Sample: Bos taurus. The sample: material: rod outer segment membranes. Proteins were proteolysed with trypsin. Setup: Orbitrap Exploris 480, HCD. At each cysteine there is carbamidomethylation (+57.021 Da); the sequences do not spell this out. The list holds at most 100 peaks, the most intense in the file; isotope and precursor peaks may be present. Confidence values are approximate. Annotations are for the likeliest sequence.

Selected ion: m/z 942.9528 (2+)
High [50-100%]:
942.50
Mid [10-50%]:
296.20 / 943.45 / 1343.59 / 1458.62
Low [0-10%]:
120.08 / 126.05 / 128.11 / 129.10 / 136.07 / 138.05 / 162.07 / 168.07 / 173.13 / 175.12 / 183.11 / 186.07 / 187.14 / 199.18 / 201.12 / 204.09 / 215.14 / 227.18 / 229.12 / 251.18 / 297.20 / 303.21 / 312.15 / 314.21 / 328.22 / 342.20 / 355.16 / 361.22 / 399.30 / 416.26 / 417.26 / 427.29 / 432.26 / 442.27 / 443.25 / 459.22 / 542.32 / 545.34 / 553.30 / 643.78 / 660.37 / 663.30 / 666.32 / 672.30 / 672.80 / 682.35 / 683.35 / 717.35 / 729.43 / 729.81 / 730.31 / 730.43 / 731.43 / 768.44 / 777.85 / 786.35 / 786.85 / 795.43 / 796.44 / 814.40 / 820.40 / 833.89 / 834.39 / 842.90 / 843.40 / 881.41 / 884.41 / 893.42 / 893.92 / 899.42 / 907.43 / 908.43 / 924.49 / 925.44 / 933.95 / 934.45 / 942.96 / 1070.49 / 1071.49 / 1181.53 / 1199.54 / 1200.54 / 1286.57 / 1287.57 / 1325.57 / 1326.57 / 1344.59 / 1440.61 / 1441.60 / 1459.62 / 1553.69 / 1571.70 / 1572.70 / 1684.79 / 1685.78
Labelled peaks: 175.12 [y1 +R], 303.21 [y2 +K], 432.26 [y3 +E], 545.34 [y4 +L], 660.37 [y5 +D], 820.40 [y6 +C], 907.43 [y7 +S], 1070.49 [y8 +Y], 1199.54 [y9 +E], 1286.57 [y10 +S], 643.78 [y10^2+], 1343.59 [y11 +G], 672.30 [y11^2+], 1458.62 [y12 +D], 729.81 [y12^2+], 1571.70 [y13 +L], 786.35 [y13^2+], 1684.79 [y14 +L], 842.90 [y14^2+], 893.42 [y15^2+ +T], 201.12 [b2 +VT], 314.21 [b3 +L], 427.29 [b4 +L], 542.32 [b5 +D], 1181.53 [y9-H2O], 1325.57 [y11-H2O], 1326.57 [y11-NH3], 663.30 [y11-H2O^2+], 1440.61 [y12-H2O], 1441.60 [y12-NH3], 1553.69 [y13-H2O], 777.85 [y13-NH3^2+], 833.89 [y14-H2O^2+], 884.41 [y15-H2O^2+], 183.11 [b2-H2O], 296.20 [b3-H2O], 173.13 [a2], 399.30 [a4], 933.95 [precursor-H2O^2+], 942.96 [precursor^2+], 187.14 [TL-CO internal], 199.18 [LL-CO internal], 215.14 [TL internal], 227.18 [LL internal], 229.12 [LD internal], 328.22 [TLL internal], 342.20 [LLD internal], 443.25 [TLLD internal], 136.07 [Imm-Y], 297.20 [b3-H2O isotope], 672.80 [y11^2+ isotope], 730.31 [y12^2+ isotope], 786.85 [y13^2+ isotope], 834.39 [y14-H2O^2+ isotope], 843.40 [y14^2+ isotope], 893.92 [y15^2+ isotope], 908.43 [y7 isotope], 934.45 [precursor-H2O^2+ isotope], 1071.49 [y8 isotope], 1200.54 [y9 isotope], 1287.57 [y10 isotope], 1344.59 [y11 isotope], 1459.62 [y12 isotope], 1572.70 [y13 isotope], 1685.78 [y14 isotope]
Likeliest peptide: VTLLDGSEYSCDLEKR, probability 0.99
Modified residues: only the fixed ones; Formula: C79H129N21O30S; Monoisotopic mass: 1883.8935 Da; Mass error: -1.3 ppm; Bonds covered: 15 of 15; Protein: Protein 4.1 (EPB41L2, A0A3Q1LWK1); Residues the ladder does not order: none